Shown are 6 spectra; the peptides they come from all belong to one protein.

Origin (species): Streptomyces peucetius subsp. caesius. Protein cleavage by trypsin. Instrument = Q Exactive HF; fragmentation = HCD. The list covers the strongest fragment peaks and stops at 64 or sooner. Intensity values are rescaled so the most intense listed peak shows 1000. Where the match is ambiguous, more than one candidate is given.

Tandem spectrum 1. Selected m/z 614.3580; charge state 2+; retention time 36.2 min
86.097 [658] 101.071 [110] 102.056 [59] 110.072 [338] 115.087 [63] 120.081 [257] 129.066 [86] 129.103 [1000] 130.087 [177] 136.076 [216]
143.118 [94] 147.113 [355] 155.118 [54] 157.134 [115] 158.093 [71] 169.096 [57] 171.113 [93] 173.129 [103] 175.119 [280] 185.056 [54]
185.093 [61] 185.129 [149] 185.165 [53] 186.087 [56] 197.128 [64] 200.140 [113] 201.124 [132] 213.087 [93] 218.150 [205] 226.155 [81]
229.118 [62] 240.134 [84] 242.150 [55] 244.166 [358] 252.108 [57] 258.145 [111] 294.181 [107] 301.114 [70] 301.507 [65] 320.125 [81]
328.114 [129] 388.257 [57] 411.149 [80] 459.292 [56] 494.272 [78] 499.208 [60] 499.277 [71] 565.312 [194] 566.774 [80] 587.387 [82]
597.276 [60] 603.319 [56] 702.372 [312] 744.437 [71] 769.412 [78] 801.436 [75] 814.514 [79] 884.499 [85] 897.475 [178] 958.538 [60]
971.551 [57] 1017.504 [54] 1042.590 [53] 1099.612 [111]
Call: GAGDLNLAGIAKK 0.90 / GAGDLNLAGIKAK 0.05
Ions assigned (first sequence):
86.097: immonium L/I
101.071: a2
129.066: b2
129.103: y1-18
130.087: y1-17
147.113: y1
158.093: a3
186.087: b3
242.150: internal LAG
301.114: b4
587.387: y6
814.514: y8

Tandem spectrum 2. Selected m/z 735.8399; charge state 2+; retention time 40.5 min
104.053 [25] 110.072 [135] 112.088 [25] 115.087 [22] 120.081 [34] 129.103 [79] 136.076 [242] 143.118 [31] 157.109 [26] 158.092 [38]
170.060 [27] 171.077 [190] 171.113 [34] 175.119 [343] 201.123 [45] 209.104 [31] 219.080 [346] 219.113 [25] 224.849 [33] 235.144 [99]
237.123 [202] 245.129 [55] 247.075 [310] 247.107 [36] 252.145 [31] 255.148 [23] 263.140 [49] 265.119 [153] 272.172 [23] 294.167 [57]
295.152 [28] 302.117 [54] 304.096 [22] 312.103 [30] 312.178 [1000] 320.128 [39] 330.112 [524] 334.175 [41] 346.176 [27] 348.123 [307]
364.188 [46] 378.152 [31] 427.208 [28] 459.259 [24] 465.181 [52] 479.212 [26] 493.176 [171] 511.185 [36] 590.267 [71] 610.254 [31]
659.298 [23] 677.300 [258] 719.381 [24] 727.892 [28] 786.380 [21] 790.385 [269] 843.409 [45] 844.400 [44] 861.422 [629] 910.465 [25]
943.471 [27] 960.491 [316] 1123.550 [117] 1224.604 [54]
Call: DMTYVALSYDHR 0.99
Ions assigned:
104.053: immonium M
110.072: immonium H
112.088: immonium R-17
136.076: immonium Y
143.118: internal VA-28
157.109: y1-18
158.092: y1-17
171.113: internal VA
175.119: y1
201.123: internal LS
219.080: a2
235.144: internal YV-28
237.123: internal TY-28
247.075: b2
247.107: internal TY-18
263.140: internal YV
265.119: internal TY
294.167: y2-18
295.152: y2-17
312.178: y2
320.128: a3
330.112: b3-18
334.175: internal YVA
346.176: internal TYV-18
348.123: b3
364.188: internal TYV
427.208: y3
479.212: internal LSYD
493.176: b4-18
511.185: b4
590.267: y4
610.254: b5
677.300: y5
790.385: y6
843.409: y7-18
844.400: y7-17
861.422: y7
943.471: y8-17
960.491: y8
1123.550: y9
1224.604: y10

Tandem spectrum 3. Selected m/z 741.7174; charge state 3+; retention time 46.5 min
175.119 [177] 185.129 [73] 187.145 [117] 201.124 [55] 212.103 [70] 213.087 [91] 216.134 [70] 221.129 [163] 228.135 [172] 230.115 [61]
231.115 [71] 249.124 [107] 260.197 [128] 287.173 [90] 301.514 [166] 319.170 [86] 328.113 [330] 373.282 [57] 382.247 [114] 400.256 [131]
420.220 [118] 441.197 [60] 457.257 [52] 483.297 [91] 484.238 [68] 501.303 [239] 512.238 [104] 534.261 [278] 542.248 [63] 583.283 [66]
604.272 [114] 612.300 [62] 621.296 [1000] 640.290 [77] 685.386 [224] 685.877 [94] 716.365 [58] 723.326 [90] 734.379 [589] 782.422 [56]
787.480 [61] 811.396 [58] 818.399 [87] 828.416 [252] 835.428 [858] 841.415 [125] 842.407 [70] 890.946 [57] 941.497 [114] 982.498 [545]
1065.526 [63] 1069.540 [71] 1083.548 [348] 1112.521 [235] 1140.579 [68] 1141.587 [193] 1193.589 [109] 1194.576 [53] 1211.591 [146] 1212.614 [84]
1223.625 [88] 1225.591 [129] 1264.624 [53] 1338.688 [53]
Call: ASKITPDDLAGATFTISNTGSR 0.99
Ions assigned:
175.119: y1
185.129: internal LA
201.124: internal IS
212.103: internal GAT-18
213.087: internal PD
216.134: internal SK
221.129: internal TF-28
230.115: internal GAT
231.115: internal TF-18
249.124: internal TF
287.173: b3
319.170: y3
328.113: internal PDD
382.247: b4-18
400.256: b4
420.220: y4
441.197: internal PDDL
483.297: b5-18
501.303: b5
512.238: internal PDDLA
534.261: y5
604.272: y6-17
621.296: y6
716.365: y7-18
734.379: y7
811.396: b8-17
818.399: y8-17
828.416: b8
835.428: y8
941.497: b9
982.498: y9
1065.526: y10-18
1069.540: b11
1083.548: y10
1140.579: b12
1193.589: y12-18
1194.576: y12-17
1211.591: y12
1223.625: b13-18
1264.624: y13-18

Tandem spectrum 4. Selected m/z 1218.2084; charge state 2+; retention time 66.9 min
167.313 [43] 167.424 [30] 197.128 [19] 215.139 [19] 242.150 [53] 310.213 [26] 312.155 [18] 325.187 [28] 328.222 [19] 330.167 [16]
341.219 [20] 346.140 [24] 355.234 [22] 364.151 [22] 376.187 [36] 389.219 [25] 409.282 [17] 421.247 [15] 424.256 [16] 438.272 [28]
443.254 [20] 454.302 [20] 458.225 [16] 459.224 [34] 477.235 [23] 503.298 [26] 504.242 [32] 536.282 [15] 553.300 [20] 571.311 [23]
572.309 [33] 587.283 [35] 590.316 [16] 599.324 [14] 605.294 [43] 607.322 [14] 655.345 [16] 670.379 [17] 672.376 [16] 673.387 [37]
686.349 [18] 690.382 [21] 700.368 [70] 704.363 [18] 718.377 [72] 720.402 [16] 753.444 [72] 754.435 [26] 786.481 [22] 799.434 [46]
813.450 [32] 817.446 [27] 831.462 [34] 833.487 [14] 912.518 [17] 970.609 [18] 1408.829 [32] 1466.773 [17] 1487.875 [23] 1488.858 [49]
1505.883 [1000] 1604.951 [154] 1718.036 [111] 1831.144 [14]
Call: GALFDTIIVPPNQVAILGIGATVR 0.99
Ions assigned:
197.128: internal VP
215.139: internal TI
242.150: b3
310.213: internal IVP
312.155: internal DTI-18
328.222: internal TII
330.167: internal DTI
341.219: internal LGIG
346.140: internal FDT-18
355.234: internal AILG
364.151: internal FDT
376.187: internal LFD
389.219: b4
477.235: internal LFDT
503.298: y5
504.242: b5
536.282: internal PPNQV
587.283: b6-18
605.294: b6
607.322: internal PPNQVA
690.382: a7
700.368: b7-18
718.377: b7
753.444: y15^2+
786.481: y8
813.450: b8-18
831.462: b8
912.518: b9-18
970.609: y10
1408.829: y14
1487.875: y15-18
1488.858: y15-17
1505.883: y15
1604.951: y16
1718.036: y17

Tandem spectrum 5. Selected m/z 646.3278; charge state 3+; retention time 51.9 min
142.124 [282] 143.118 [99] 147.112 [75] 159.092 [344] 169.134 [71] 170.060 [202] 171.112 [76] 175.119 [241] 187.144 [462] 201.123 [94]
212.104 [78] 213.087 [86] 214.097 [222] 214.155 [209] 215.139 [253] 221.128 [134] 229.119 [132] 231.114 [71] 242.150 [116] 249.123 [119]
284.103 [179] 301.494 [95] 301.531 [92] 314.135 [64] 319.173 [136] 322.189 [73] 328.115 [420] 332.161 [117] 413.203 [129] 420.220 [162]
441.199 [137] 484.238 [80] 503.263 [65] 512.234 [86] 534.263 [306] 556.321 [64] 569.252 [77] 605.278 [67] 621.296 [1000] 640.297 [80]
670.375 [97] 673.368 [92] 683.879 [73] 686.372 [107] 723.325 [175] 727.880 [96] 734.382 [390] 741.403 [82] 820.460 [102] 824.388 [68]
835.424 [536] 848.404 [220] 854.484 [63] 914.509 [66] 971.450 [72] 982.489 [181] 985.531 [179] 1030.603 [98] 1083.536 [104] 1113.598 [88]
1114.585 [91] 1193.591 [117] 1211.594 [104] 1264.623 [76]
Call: ITPDDLAGATFTISNTGSR 0.99
Ions assigned:
175.119: y1
187.144: a2
201.123: internal IS
213.087: internal PD
215.139: b2
221.128: internal TF-28
229.119: internal DL
231.114: internal TF-18
242.150: internal LAG
249.123: internal TF
314.135: internal TPD
319.173: y3
328.115: internal PDD
420.220: y4
441.199: internal PDDL
512.234: internal PDDLA
534.263: y5
621.296: y6
734.382: y7
835.424: y8
982.489: y9
1083.536: y10
1193.591: y12-18
1211.594: y12
1264.623: y13-18

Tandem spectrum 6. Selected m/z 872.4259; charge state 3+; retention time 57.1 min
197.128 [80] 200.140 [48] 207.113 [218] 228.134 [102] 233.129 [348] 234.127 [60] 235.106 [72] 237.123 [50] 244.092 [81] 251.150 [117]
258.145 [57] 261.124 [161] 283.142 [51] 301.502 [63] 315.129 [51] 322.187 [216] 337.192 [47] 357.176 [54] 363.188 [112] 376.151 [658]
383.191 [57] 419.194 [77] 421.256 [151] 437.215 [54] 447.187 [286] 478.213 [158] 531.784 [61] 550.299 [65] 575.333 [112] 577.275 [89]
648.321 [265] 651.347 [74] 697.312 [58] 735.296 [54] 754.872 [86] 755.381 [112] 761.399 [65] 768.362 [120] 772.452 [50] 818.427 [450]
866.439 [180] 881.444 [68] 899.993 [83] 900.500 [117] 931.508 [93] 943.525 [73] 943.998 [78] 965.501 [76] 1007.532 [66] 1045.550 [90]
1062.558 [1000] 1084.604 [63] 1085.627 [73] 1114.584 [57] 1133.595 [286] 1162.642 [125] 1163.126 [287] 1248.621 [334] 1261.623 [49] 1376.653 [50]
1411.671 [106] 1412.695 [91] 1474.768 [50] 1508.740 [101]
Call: INEAEGTITYFDSENIGIAVDSEK 0.90
Ions assigned:
200.140: a2
228.134: b2
258.145: y2-18
315.129: internal NEA
357.176: b3
363.188: y3
478.213: y4
648.321: y6
697.312: b7-18
761.399: y7
818.427: y8
931.508: y9
1045.550: y10
1261.623: y12
1376.653: y13
Probable second peptide in the scan: IHAVPGPVQATSPGGVQSPARPPVWLLGSSGFSAR/4 at m/z 870.97, with b2 251.150, b3 322.187, b4 421.256, y8 768.362, y9 881.444

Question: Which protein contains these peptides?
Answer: Dihydrolipoamide acetyltransferase component of pyruvate dehydrogenase complex (sucB, A0ABY6I6W8).

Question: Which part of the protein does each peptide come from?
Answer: INEAEGTITYFDSENIGIAVDSEK (450-473), GAGDLNLAGIAKK (482-494), ASKITPDDLAGATFTISNTGSR (504-525), ITPDDLAGATFTISNTGSR (507-525), GALFDTIIVPPNQVAILGIGATVR (526-549), DMTYVALSYDHR (567-578).

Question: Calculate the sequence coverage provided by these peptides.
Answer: The covered part amounts to 95 of 607 residues (16%).